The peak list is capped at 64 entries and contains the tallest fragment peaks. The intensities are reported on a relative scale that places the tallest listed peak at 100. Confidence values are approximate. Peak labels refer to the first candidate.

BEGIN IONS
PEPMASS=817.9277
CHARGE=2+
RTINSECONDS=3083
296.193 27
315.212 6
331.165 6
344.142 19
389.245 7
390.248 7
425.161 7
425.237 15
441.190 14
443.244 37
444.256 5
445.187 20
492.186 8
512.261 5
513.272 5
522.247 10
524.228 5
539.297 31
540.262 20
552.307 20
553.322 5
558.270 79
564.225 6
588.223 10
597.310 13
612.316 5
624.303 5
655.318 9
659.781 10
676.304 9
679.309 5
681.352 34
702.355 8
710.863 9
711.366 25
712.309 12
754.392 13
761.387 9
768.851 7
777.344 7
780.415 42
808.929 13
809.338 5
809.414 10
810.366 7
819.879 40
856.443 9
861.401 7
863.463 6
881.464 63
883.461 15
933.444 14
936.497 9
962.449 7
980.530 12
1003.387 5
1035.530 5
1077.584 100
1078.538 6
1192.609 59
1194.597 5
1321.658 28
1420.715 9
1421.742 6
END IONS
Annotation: b3-H2O = 296.193 | internal VED = 344.142 | y3 = 389.245 | b4-H2O = 425.237 | internal VEDP = 441.190 | b4 = 443.244 | internal TVED = 445.187 | y9++ = 539.297 | b5-H2O = 540.262 | y4 = 552.307 | b5 = 558.270 | b6 = 655.318 | y5 = 681.352 | y12-NH3++ = 702.355 | y12++ = 710.863 | b7 = 754.392 | y13++ = 761.387 | y6 = 780.415 | parent-H2O++ = 808.929 | parent-NH3++ = 809.414 | y7-H2O = 863.463 | y7 = 881.464 | b9-H2O = 936.497 | y8 = 980.530 | y9 = 1077.584 | y10 = 1192.609 | y11 = 1321.658 | y12 = 1420.715
Assignment: LTVEDPVTVEYITR [99%]
Chemical formula: C73H119N17O25; Intensity explained: 70%; Backbone bonds with an ion: 11 of 13

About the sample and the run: Sample conditions: organism: Macaca fascicularis; material: sperm. enzyme=trypsin. Data acquired on timsTOF Pro.